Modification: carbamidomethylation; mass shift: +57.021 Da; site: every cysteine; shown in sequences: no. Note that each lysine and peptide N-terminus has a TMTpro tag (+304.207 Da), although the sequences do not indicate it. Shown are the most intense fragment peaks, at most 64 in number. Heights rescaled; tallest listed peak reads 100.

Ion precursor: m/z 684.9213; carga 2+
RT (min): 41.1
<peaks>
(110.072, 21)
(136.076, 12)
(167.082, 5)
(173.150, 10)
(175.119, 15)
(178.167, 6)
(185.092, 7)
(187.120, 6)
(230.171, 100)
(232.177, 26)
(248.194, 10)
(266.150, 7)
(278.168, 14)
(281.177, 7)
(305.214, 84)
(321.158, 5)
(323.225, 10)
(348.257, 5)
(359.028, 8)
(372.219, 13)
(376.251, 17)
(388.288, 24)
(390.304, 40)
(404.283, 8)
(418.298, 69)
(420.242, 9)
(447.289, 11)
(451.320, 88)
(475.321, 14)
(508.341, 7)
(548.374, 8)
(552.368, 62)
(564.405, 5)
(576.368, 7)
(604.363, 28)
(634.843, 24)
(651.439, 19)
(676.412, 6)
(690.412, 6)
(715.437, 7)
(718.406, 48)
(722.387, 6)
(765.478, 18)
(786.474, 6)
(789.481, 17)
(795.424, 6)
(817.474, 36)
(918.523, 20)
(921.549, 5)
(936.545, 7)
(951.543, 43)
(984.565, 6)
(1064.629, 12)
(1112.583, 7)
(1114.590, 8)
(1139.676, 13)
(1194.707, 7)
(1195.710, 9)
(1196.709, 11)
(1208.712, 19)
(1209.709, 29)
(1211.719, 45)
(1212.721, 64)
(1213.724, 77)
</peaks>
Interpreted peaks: 451.32 is y1 +K, 552.37 is y2 +T, 651.44 is y3 +V, 765.48 is y4 +N, 951.54 is y6 +GE, 418.30 is b1 +I, 475.32 is b2 +G, 604.36 is b3 +E, 718.41 is b4 +N, 817.47 is b5 +V, 918.52 is b6 +T, 390.30 is a1, 576.37 is a3, 690.41 is a4, 789.48 is a5, 676.41 is p-NH3^2, 305.21 is whole tag
Likeliest peptide: IGENVTK
Estimated confidence: near certain, 99%
Modified residues: only the fixed ones | Formula: C48[13C]14H107N11[15N]4O18 | Bonds covered: 6 of 6 | Observed mass: 1367.828 Da | Order taken from the database: none

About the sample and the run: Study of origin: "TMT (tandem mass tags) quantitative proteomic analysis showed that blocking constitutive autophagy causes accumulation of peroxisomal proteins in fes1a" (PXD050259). Material from Arabidopsis thaliana was analysed. The sample: material: seedlings; medium: MS solid medium. The protein sample was treated with trypsin for digestion. Fragmentation: HCD; instrument: Q Exactive HF.